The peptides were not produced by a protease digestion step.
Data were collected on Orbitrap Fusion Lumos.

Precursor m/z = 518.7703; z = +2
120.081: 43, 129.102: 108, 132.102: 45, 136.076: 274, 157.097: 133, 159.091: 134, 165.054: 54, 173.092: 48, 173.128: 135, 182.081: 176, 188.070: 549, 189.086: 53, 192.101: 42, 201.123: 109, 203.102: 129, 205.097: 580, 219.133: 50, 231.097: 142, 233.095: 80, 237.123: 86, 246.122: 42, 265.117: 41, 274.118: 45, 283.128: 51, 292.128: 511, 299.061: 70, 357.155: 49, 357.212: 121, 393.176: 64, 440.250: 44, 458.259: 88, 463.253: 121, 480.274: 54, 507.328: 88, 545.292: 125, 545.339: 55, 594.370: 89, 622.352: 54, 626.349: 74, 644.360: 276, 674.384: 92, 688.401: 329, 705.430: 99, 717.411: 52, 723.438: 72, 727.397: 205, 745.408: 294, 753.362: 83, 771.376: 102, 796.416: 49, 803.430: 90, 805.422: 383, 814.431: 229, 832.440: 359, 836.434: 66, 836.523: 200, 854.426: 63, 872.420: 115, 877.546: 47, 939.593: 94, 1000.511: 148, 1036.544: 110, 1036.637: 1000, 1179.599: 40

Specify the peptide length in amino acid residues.
The peptide has 9 residues.

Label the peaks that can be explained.
205.097 = y1, 292.128 = y2, 393.176 = y3, 357.212 = b3, 458.259 = b4, 545.292 = b5, 644.360 = b6, 745.408 = b7, 832.440 = b8, 274.118 = y2-H2O, 440.250 = b4-H2O, 626.349 = b6-H2O, 727.397 = b7-H2O, 814.431 = b8-H2O, 717.411 = a7, 159.091 = Imm-W

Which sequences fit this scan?
KEVTSVTSW
Confidence in the match: confident, 99%

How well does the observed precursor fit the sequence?
With a calculated m/z of 518.7691, the error comes to +2.3 ppm.